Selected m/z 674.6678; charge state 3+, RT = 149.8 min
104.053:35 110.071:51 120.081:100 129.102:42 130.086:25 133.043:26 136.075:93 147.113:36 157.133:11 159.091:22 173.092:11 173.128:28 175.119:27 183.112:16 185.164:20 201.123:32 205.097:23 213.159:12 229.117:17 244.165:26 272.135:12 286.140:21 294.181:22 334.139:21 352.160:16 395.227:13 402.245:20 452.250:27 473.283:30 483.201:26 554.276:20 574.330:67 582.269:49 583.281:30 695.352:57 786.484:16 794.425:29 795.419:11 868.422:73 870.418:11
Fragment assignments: y1+ 147.113, y2+ 294.181, y3+ 395.227, y4+ 452.250, y8+ 868.422, b4+ 483.201, b5+ 582.269, b6+ 695.352, b7+ 794.425, y1-H2O+ 129.102, y1-NH3+ 130.086, a5+ 554.276, int(SI-CO) 173.128, int(SI-H2O) 183.112, int(VI-CO) 185.164, int(SI) 201.123, int(VI) 213.159, int(DL) 229.117, int(IGD) 286.140, int(VDH) 352.160, immonium M 104.053, immonium H 110.071, immonium F 120.081, immonium C(cam) 133.043
Ranked matches:
1) MVDHVIVC[Carbamidomethyl]SIGDLMGTFK	confident, 99%
Theoretical neutral mass: 2020.9784 Da | Intensity explained: 65% | Stretches of unproven order: M1-H4, C8-I10, G11-M14

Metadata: Proteins were cut into peptides with trypsin. The mass spectrometer used was Q Exactive, with HCD as the fragmentation method.